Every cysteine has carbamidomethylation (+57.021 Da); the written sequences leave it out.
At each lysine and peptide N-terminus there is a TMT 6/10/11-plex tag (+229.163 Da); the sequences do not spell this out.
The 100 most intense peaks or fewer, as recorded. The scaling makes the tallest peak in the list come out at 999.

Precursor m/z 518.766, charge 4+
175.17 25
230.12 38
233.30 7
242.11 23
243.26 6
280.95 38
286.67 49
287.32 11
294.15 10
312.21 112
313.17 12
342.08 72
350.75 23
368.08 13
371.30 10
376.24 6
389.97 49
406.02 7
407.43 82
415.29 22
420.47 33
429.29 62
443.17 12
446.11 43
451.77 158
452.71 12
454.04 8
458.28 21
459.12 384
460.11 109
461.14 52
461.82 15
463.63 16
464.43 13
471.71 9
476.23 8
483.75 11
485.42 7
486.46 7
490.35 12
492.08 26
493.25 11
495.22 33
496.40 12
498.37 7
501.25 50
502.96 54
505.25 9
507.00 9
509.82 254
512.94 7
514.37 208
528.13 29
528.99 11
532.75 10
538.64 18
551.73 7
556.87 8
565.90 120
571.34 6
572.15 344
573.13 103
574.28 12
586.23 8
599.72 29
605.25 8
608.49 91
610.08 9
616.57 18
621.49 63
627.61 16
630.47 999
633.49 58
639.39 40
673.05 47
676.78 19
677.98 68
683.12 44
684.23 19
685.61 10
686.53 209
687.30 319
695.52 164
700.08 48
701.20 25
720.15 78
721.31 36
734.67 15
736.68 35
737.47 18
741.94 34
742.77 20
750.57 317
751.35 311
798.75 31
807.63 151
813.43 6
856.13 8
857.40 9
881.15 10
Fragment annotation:
- 175.17: y1
- 312.21: y2
- 459.12: y3
- 572.15: y4
- 407.43: y6++
- 528.13: y8++
- 608.49: y9++
- 451.77: y10+++
- 492.08: b2
- 720.15: b4
- 565.90: b7++
- 630.47: b8++
- 687.30: b9++
- 750.57: b10++
- 807.63: b11++
- 514.37: p-H2O++++
- 460.11: y3 isotope
- 493.25: b2 isotope
- 573.13: y4 isotope
- 721.31: b4 isotope
Assignment: MMLDHCLELQLFHR
Match confidence: 99%
Next best: none in contention
Intensity explained: 58%; Organism: Mus musculus; Observed mass: 2071.035 Da; Order not fixed by the main ion series: M1-M2, L3-D4

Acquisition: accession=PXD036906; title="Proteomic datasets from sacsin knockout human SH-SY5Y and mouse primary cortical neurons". The sample originates from Mus musculus. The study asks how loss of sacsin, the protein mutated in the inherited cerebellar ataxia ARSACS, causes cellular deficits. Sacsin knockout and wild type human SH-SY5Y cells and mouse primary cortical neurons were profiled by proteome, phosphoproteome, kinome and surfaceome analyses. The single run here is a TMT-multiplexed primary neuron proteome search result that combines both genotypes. The proteins underwent trypsin digestion. Fragmentation technique: CID. Fragments were measured at unit resolution, so match them within 0.5 m/z.